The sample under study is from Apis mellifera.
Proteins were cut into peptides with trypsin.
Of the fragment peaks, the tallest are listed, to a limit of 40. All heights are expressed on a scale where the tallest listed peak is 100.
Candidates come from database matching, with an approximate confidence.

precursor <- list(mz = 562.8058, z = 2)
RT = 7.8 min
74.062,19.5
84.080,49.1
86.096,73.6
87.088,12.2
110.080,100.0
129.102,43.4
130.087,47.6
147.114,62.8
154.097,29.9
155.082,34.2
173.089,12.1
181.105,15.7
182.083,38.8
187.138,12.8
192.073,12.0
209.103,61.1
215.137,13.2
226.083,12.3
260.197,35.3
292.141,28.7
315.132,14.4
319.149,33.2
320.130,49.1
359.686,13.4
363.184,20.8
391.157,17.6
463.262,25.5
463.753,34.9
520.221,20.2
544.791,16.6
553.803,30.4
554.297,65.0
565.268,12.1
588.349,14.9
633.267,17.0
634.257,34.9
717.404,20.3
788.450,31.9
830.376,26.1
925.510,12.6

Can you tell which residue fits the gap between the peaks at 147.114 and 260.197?
A difference of 113.083 is observed; it matches leucine or isoleucine (L/I), residue mass 113.084.

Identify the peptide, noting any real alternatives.
QAHAENITLK
Assignment confidence: 99%

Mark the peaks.
y1: 147.114
y2: 260.197
y5: 588.349
y6: 717.404
y7: 788.450
y8: 925.510
y8(2+): 463.262
y1-H2O: 129.102
y1-NH3: 130.087
b3-H2O: 319.149
b3-NH3: 320.130
b5-NH3: 520.221
b6-H2O: 633.267
b6-NH3: 634.257
parent-H2O(2+): 553.803
parent-NH3(2+): 554.297
int. AH-CO: 181.105
int. AH: 209.103
int. IT: 215.137
int. AEN: 315.132
imm T: 74.062
imm K-NH3: 84.080
imm L/I: 86.096